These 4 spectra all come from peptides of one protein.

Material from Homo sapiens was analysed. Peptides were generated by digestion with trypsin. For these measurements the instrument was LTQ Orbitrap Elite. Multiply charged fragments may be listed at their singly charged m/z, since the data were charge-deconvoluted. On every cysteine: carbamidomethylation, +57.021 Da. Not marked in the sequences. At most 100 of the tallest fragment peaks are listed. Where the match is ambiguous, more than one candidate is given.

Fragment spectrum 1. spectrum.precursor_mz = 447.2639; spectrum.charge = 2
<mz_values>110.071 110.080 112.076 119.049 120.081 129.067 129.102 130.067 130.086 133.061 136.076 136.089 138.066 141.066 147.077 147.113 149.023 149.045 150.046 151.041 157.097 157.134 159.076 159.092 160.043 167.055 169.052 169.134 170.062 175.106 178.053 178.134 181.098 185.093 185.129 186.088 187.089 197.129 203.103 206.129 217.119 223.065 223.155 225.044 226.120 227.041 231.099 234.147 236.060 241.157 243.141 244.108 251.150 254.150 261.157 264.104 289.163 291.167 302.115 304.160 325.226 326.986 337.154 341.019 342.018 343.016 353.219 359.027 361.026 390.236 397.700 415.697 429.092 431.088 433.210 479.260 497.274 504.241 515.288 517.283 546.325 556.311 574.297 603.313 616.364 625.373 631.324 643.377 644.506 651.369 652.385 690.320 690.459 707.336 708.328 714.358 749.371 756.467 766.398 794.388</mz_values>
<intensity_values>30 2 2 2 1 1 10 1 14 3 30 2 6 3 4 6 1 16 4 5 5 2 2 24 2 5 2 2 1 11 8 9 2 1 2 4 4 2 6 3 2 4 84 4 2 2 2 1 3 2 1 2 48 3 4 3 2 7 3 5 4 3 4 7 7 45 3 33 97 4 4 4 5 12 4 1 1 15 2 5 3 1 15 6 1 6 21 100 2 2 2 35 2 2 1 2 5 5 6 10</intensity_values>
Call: HIPVGVGSK, probability 99%
Fragment annotation:
ion	m/z
immonium H	110.071
y1-H2O	129.102
y1-NH3	130.086
y1	147.113
y2-NH3	217.119
a2	223.155
y2	234.147
b2	251.150
PVG internal	254.150
y3	291.167
PVGV internal	353.219
y4	390.236
PVGVGS internal	497.274
y6	546.325
y7-H2O	625.373
y7	643.377
y8	756.467

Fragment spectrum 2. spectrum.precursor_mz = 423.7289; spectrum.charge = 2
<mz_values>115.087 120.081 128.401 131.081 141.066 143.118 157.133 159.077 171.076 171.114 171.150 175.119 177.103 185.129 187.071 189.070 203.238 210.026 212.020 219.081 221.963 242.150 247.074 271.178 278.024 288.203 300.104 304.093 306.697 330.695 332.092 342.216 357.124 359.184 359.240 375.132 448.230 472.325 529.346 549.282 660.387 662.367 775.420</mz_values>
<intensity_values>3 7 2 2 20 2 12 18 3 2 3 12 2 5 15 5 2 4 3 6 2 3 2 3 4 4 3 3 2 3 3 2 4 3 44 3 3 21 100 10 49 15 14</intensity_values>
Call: ADMGIAIR, probability 99%
Fragment annotation:
ion	m/z
GI-CO internal	143.118
IA-CO internal	157.133
a2	159.077
GI internal	171.114
y1	175.119
IA internal	185.129
b2	187.071
MG internal	189.070
DM-CO internal	219.081
GIA internal	242.150
DM internal	247.074
y2-NH3	271.178
y2	288.203
b3-H2O	300.104
DMG internal	304.093
y6++	330.695
y3-NH3	342.216
b4-H2O	357.124
y3	359.240
b4	375.132
y4	472.325
y5	529.346
y6	660.387
y7	775.420

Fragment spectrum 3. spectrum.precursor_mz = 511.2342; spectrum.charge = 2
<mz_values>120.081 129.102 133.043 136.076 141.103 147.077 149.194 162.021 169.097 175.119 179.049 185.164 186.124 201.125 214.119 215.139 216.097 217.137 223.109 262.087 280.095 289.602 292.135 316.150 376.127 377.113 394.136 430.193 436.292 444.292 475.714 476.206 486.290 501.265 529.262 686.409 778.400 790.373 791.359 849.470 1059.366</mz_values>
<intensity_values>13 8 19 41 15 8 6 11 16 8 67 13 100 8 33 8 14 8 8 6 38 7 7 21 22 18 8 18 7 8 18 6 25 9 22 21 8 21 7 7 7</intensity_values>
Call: NVTDVVNTC, probability 99%
Fragment annotation:
ion	m/z
immonium C(cam)	133.043
y1	179.049
a2	186.124
VT internal	201.125
b2	214.119
NT internal	216.097
y2-H2O	262.087
y2	280.095
VTD internal	316.150
y3-H2O	376.127
y3-NH3	377.113
y3	394.136
b4	430.193
a5	501.265
b5	529.262

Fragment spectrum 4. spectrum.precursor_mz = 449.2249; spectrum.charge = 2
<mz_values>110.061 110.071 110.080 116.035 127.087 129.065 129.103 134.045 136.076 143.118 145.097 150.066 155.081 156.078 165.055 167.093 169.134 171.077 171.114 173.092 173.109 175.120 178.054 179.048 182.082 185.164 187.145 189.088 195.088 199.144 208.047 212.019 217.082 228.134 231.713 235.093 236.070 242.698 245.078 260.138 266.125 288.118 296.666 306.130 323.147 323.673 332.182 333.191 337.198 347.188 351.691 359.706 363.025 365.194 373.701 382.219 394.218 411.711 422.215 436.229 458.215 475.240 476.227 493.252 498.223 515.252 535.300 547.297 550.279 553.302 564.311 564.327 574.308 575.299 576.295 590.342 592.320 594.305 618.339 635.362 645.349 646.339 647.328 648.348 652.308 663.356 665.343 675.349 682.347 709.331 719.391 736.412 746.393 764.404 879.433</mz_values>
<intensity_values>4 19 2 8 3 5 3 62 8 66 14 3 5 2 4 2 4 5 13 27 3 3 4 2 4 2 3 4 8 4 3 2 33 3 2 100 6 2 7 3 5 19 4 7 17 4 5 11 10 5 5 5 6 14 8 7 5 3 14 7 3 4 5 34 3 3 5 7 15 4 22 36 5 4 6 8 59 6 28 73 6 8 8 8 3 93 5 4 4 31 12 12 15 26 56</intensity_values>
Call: GLGHQVATD, probability 99%
Fragment annotation:
ion	m/z
immonium H	110.071
y1-H2O	116.035
y1	134.045
a2	143.118
AT-CO internal	145.097
AT-H2O internal	155.081
GH-CO internal	167.093
b2	171.114
AT internal	173.092
GH internal	195.088
y2-H2O	217.082
b3	228.134
y2	235.093
HQ internal	266.125
y3-H2O	288.118
b6++	296.666
y3	306.130
GHQ internal	323.147
b7++	332.182
a4	337.198
b4	365.194
b8-H2O++	373.701
y8-H2O++	411.711
GHQV internal	422.215
LGHQ internal	436.229
b5-H2O	475.240
b5-NH3	476.227
b5	493.252
a6	564.327
b6-H2O	574.308
b6-NH3	575.299
b6	592.320
a7	635.362
b7-H2O	645.349
y6-H2O	652.308
b7	663.356
y7-H2O	709.331
a8	736.412
b8-H2O	746.393
b8	764.404

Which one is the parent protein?
RNA-splicing ligase RtcB homolog (RTCB, Q9Y3I0).

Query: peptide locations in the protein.
HIPVGVGSK (150-158), GLGHQVATD (264-272), ADMGIAIR (453-460), NVTDVVNTC (477-485).

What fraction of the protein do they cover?
The covered part amounts to 35 of 505 residues (7%).